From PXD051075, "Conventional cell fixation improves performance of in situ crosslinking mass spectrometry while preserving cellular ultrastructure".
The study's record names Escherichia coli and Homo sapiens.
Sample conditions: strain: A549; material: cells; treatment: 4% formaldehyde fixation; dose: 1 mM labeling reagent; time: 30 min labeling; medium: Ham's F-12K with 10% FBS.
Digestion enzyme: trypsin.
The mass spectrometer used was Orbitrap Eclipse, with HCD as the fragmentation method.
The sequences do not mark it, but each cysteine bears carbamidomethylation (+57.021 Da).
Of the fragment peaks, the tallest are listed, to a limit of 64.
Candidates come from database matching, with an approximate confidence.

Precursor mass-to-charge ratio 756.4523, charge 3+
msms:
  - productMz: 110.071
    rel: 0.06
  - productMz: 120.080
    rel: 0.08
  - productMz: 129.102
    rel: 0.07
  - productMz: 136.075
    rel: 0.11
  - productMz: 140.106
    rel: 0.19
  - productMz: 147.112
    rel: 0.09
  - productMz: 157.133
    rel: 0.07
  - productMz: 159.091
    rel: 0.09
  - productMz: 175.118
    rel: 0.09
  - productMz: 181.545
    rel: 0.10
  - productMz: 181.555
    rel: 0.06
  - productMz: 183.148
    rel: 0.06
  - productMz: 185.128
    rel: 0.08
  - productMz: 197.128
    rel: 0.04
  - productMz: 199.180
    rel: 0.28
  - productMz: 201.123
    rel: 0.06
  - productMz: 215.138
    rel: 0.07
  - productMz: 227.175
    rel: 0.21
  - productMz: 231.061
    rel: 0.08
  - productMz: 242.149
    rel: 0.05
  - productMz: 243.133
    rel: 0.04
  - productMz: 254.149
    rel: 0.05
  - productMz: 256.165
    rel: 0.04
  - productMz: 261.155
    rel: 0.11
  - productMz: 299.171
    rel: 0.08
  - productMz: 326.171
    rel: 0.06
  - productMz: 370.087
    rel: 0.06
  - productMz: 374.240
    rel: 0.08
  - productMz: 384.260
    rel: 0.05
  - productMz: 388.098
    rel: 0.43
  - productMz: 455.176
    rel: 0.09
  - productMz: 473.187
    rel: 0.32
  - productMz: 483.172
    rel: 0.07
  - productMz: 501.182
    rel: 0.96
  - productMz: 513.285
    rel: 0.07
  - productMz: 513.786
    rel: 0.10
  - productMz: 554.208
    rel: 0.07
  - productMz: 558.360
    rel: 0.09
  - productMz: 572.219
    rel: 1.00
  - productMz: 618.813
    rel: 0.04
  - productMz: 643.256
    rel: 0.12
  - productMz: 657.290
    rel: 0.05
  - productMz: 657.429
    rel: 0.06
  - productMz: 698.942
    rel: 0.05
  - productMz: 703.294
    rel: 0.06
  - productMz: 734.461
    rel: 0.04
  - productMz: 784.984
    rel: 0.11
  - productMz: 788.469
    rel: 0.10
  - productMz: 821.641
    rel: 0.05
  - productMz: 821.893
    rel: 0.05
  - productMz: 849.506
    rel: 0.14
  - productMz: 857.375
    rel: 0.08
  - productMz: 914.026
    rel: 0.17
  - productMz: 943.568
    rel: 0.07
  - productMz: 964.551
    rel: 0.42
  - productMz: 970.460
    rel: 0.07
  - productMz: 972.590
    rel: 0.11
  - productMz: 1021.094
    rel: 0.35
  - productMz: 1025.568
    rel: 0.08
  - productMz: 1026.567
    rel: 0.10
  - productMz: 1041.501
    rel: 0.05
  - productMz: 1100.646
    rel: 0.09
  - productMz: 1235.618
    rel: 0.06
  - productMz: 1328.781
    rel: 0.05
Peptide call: LIITEETAK(prop)IRPFAVAAVLR (confidence 40%); else none of these (confidence 60%)
Measured neutral mass: 2266.335 Da
Assigned peaks:
y1 175.118
y9 943.568
y12^2 698.942
y13^2 734.461
y14^2 784.984
y15^2 849.506
y16^2 914.026
y17^2 964.551
y18^2 1021.094
b2 227.175
a2 199.180
int. AVA 242.149
imm. F 120.080